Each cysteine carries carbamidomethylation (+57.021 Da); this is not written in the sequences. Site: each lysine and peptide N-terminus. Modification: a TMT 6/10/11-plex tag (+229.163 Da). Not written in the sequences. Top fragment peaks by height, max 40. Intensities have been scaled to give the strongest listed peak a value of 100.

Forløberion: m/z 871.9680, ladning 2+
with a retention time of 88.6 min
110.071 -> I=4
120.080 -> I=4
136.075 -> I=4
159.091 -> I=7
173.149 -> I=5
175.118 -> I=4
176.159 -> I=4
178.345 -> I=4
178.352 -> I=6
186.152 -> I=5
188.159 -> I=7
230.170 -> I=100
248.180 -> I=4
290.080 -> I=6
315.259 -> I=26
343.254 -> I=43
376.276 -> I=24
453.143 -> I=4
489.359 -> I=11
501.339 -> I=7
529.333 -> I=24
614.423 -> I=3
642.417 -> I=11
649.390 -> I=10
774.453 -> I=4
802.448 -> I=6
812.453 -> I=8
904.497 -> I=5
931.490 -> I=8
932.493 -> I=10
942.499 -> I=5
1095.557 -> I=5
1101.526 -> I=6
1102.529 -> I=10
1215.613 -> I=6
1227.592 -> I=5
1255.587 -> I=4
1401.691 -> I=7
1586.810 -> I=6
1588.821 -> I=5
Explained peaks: imm. Y = 136.075 | imm. W = 159.091 | whole tag = 230.170 | CE internal = 290.080 | a1 = 315.259 | b1 = 343.254 | y1 = 376.276 | CEY internal = 453.143 | y2 = 489.359 | a2 = 501.339 | b2 = 529.333 | a3 = 614.423 | b3 = 642.417 | y3 = 649.390 | a4 = 774.453 | b4 = 802.448 | y4 = 812.453 | b5 = 931.490 | b5 isotope = 932.493 | y6 = 1101.526
Interpretation: LWLCEYCLK
Reliability: confident, 99%
PTMs: only the fixed ones
Monoisotopic mass: 1741.9301 Da
Share of listed intensity explained: 75%
Bond coverage: 8 of 8
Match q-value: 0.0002
Observed mass: 1741.921 Da
Order not shown by the fragments: none

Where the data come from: Organisms in this study: Homo sapiens and Mus musculus. Sample details: material: patient-derived xenograft tumor; clinical group: ER-positive breast cancer; fraction: 04. Proteins were subjected to digestion with trypsin. Fragmentation by HCD; spectra measured on LTQ Orbitrap.